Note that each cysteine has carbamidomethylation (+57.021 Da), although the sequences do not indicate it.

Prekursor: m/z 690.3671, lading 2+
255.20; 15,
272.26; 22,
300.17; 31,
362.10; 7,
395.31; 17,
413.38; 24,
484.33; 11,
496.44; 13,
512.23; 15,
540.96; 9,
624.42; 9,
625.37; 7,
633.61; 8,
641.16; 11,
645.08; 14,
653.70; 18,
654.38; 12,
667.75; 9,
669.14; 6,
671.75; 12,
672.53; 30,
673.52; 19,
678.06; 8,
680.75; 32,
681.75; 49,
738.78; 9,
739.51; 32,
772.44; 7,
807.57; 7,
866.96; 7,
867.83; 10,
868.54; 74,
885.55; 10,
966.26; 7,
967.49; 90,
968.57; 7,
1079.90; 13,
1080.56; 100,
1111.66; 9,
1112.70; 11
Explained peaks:
| m/z | ion |
|---|---|
| 272.26 | a2 |
| 300.17 | b2 |
| 395.31 | y3 or b3-H2O |
| 413.38 | b3 |
| 484.33 | a4 or y8^2 |
| 496.44 | y4 |
| 512.23 | b4 |
| 540.96 | y9^2 |
| 641.16 | b5 |
| 681.75 | prec-H2O^2 |
| 739.51 | y6 |
| 868.54 | y7 |
| 967.49 | y8 |
| 1080.56 | y9 |
First choice: WLLVENETNQK[Label:13C(6)]
Match probability: 0.99
Modifications: a heavy SILAC label on K11 | Elemental formula: C55[13C]6H96N16O20 | Precursor error: +0.6 ppm | Matched intensity: 62% | Precursor neutral mass: 1378.720 Da | Order not fixed by the main ion series: W1-L2, N6-E7, T8-K11

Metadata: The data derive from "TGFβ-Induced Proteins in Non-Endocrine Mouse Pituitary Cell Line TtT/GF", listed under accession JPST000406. The sample material stems from Mus musculus. Proteolysis: trypsin. The instrument was LTQ Orbitrap. Fragment m/z values are accurate only to about 0.5.